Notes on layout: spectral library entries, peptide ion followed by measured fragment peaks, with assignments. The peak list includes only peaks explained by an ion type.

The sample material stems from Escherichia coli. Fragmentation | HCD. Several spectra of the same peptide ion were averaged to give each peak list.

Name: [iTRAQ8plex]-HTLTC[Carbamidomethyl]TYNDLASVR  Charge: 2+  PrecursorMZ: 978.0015
BEGIN PEAKS
110.072 (345) [H immonium]
136.076 (54) [Y immonium]
158.093 (101) [y1-NH3]
159.116 (65) [int(SV-CO)]
175.120 (538) [y1]
187.109 (60) [int(SV)]
257.162 (62) [y2-NH3]
274.189 (64) [y2]
305.211 (217) [tag ion]
344.195 (79) [y3-NH3]
361.221 (102) [y3]
414.276 (445) [a1]
432.260 (120) [y4]
442.271 (718) [b1]
525.309 (133) [b2-H2O]
543.320 (146) [b2]
545.344 (999) [y5]
638.392 (69) [b3-H2O]
656.404 (101) [b3]
660.375 (71) [y6]
705.837 (149) [b9²⁺]
774.414 (77) [y7]
937.482 (86) [y8]
969.001 (133) [parent-H2O²⁺]
1038.529 (112) [y9]
1198.560 (152) [y10]
1299.609 (287) [y11]
1410.674 (89) [b9]
1412.692 (277) [y12]
1495.729 (61) [y13-H2O]
1513.742 (552) [y13]
END PEAKS
ID confidence: very high

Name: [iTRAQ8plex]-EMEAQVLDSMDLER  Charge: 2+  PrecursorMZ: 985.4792
BEGIN PEAKS
101.072 (52) [Q immonium]
102.056 (84) [E immonium]
104.054 (102) [M immonium]
158.093 (70) [y1-NH3]
175.120 (814) [y1]
200.104 (55) [int(AQ)]
287.138 (93) [y2-NH3]
304.164 (73) [y2]
305.211 (165) [tag ion]
334.108 (64) [int(DSM)]
406.260 (142) [a1]
417.248 (813) [y3]
434.255 (999) [b1]
532.276 (68) [y4]
537.300 (97) [a2]
565.295 (250) [b2]
666.343 (85) [a3]
694.339 (393) [b3]
750.349 (856) [y6]
765.377 (210) [b4]
865.380 (128) [y7]
893.437 (362) [b5]
976.981 (86) [parent-NH3²⁺]
978.463 (209) [y8]
992.508 (228) [b6]
1077.526 (139) [y9]
1205.588 (109) [y10]
1220.614 (152) [b8]
1276.627 (288) [y11]
1405.668 (156) [y12]
1536.715 (336) [y13]
END PEAKS
ID confidence: very high